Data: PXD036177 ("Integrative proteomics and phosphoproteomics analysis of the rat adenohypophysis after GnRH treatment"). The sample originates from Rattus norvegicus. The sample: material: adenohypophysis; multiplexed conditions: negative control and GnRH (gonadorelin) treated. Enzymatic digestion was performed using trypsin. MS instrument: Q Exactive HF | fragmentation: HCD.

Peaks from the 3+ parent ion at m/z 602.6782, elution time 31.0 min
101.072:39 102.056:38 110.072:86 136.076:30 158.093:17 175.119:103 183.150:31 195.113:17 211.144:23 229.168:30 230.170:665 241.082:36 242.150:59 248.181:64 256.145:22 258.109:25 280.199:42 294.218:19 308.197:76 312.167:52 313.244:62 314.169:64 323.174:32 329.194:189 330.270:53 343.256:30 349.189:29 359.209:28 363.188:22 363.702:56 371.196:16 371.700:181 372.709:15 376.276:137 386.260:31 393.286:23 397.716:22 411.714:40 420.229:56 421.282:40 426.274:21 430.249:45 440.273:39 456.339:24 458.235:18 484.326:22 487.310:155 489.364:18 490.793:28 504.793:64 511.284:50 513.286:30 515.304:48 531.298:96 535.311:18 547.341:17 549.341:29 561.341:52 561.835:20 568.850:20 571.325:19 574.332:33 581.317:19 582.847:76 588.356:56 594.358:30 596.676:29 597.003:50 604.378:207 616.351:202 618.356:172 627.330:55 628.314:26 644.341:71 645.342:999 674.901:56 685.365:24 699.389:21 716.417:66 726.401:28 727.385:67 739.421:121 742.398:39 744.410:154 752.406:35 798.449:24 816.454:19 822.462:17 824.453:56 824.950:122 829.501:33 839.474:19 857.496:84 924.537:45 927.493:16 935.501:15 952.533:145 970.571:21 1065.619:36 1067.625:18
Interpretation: (+229.16)-K(+229.16)YEELNIEPGR
Confidence: 99%
PTMs: a TMT 6/10/11-plex tag on the N-terminus and a TMT 6/10/11-plex tag on K1; Chemical formula: C75[13C]8H134N18[15N]2O24; Mass error: +2.1 ppm; Protein match: UV-stimulated scaffold protein A (Uvssa, D3ZND0); Protein positions: 384-394; Observed mass: 1805.013 Da
Identified fragments: 102.056 is imm E; 136.076 is imm Y; 158.093 is y1-NH3; 175.119 is y1; 230.170 is cleaved tag; 294.218 is b1++; 312.167 is y3-NH3; 329.194 is y3; 440.273 is b3++; 458.235 is y4; 504.793 is b4++; 561.341 is b5++; 571.325 is y5; 596.676 is parent-H2O+++; 597.003 is parent-NH3+++; 618.356 is b6++; 674.901 is b7++; 685.365 is y6; 739.421 is b8++; 798.449 is y7; 816.454 is b10++; 927.493 is y8